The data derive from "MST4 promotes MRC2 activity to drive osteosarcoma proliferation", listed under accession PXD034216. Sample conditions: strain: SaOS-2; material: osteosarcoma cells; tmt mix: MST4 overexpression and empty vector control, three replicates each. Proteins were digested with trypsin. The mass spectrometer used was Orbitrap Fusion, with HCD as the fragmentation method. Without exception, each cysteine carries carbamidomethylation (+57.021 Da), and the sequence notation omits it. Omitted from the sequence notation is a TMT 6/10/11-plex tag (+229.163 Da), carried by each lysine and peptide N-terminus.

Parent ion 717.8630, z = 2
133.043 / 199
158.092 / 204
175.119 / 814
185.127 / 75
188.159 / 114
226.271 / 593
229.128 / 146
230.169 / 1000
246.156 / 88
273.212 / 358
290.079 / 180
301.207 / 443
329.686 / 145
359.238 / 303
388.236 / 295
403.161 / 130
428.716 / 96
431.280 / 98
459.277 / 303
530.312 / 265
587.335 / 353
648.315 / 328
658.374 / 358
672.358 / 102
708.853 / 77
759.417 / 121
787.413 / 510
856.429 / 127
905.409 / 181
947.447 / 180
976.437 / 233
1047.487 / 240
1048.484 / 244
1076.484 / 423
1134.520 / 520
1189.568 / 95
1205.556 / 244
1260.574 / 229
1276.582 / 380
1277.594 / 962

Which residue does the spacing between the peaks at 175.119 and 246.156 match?
The separation is 71.037, consistent with alanine (A) at residue mass 71.037.

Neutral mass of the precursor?
The calculation (m/z − 1.00728) × 2 returns 1433.711 Da.

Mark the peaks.
175.119 [y1+] | 246.156 [y2+] | 359.238 [y3+] | 648.315 [y5+] | 905.409 [y8+] | 1047.487 [y10+] | 1134.520 [y11+] | 301.207 [b1+] | 388.236 [b2+] | 459.277 [b3+] | 530.312 [b4+] | 587.335 [b5+] | 658.374 [b6+] | 787.413 [b7+] | 947.447 [b8+] | 1076.484 [b9+] | 1189.568 [b10+] | 158.092 [y1-NH3+] | 229.128 [y2-NH3+] | 273.212 [a1+] | 431.280 [a3+] | 759.417 [a7+] | 1048.484 [a9+] | 708.853 [precursor-H2O++] | 185.127 [internal LA] | 290.079 [internal EC] | 403.161 [internal CEL] | 133.043 [immonium C(cam)] | 230.169 [whole tag]

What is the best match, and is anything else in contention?
ASAAGAECELAR 99%

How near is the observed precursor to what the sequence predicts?
Against the calculated m/z of 717.8641, the error is -1.5 ppm.

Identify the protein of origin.
RING finger protein unkempt homolog (UNK, Q9C0B0), residues 689 to 700.

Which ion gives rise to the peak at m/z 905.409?
m/z 905.409 corresponds to y8+, i.e. the last 8 residues (GAECELAR), charge 1+.